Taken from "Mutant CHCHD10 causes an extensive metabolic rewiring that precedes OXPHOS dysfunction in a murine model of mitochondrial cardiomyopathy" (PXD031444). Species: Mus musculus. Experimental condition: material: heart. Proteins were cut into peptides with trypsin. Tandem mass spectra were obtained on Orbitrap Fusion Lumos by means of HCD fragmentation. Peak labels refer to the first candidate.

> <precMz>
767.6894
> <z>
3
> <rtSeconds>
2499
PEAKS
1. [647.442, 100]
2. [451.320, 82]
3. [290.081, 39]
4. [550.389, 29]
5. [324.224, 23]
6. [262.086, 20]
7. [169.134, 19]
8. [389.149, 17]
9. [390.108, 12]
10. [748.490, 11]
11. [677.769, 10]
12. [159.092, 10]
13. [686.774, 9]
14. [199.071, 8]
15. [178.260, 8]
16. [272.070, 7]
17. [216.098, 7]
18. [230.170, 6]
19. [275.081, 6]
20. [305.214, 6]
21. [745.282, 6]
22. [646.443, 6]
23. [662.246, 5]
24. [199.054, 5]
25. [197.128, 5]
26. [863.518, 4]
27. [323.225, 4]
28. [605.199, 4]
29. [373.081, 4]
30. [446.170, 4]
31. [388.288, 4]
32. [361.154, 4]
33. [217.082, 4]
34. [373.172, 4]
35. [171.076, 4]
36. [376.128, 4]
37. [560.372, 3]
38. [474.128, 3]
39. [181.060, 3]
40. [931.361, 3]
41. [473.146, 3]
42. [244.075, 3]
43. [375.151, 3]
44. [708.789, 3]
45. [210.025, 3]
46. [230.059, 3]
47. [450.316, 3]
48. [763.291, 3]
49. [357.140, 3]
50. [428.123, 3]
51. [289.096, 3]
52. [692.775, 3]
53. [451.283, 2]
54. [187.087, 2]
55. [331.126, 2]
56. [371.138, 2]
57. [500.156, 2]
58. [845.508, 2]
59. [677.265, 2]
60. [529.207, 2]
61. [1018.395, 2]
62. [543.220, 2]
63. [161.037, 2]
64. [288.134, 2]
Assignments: [(451.320, "y1"), (550.389, "y2"), (647.442, "y3"), (324.224, "y3++"), (748.490, "y4"), (863.518, "y5"), (290.081, "b2"), (389.149, "b3"), (446.170, "b4"), (662.246, "b6"), (763.291, "b7"), (845.508, "y5-H2O"), (272.070, "b2-H2O"), (371.138, "b3-H2O"), (529.207, "b5-H2O"), (745.282, "b7-H2O"), (931.361, "b8-H2O"), (1018.395, "b9-H2O"), (262.086, "a2"), (361.154, "a3"), (169.134, "int PV-CO"), (197.128, "int PV"), (199.071, "int TD-H2O"), (216.098, "int SQ"), (217.082, "int TD"), (275.081, "int C(cam)N"), (288.134, "int TW"), (289.096, "int QC(cam)"), (331.126, "int NDT"), (373.172, "int VGTD"), (375.151, "int GTDT"), (376.128, "int SQC(cam)"), (390.108, "int C(cam)ND"), (159.092, "Imm-W"), (305.214, "intact tag")]
Suggested sequence: C(cam)EVGTDTWSQC(cam)NDTPVK(tmtpro)
Chance of being right: 0.99
Other candidates: none in contention
Modifications: carbamidomethylation on C1, carbamidomethylation on C11 and a TMTpro tag on K17
Chemical formula: C89[13C]7H150N24[15N]2O35S2
Monoisotopic mass: 2300.0374 Da
Precursor mass error: +3.9 ppm
Matched intensity: 80%
Cleavages seen: 10 of 16
Protein match: Myomesin-1 (Myom1, Q62234)
Residues: 529-545
Observed mass: 2300.046 Da
Order not shown by the fragments: C1-E2, T5-D6, W8-N12